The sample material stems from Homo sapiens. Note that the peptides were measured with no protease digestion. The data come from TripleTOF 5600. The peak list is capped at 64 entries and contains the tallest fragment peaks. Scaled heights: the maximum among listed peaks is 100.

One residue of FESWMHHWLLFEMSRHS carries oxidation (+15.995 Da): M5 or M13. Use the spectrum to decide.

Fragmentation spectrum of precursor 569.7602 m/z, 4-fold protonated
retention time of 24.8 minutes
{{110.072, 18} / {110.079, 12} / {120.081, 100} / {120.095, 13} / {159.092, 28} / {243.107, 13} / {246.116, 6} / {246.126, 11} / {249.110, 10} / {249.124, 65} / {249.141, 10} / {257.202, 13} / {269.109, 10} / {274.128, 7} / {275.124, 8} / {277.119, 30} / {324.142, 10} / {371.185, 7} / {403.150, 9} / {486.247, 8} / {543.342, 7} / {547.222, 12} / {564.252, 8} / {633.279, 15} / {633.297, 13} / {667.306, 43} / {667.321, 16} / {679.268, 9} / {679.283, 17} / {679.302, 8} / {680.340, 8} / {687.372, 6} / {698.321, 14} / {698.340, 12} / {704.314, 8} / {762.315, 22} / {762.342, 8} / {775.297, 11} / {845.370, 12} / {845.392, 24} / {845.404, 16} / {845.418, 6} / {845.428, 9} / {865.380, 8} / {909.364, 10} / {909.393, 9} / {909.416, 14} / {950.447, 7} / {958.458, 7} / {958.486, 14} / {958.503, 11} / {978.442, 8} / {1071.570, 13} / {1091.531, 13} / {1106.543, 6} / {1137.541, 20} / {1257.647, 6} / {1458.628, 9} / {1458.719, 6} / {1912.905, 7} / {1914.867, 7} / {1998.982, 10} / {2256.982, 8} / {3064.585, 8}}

M13 bears the modification, and the peptide is FESWMHHWLLFEM[Oxidation]SRHS. The evidence from y5 at 633.279, y6 at 762.315 and y7 at 909.393 fits M13 and not M5.

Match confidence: 99%
Assigned peaks: imm(H) (110.072); imm(F) (120.081); imm(W) (159.092); y2 (243.107); a2 (249.124); int(MH) (269.109); int(HH) (275.124); b2 (277.119); int(HW) (324.142); y4 (486.247); y5 (633.279); y15^3 (667.306); y6-64 (698.321); y6 (762.315); y7-64 (845.392); y7 (909.393); y8-64 (958.486); y9-64 (1071.570); y10-64 (1257.647); y11 (1458.719); y14 (1912.905)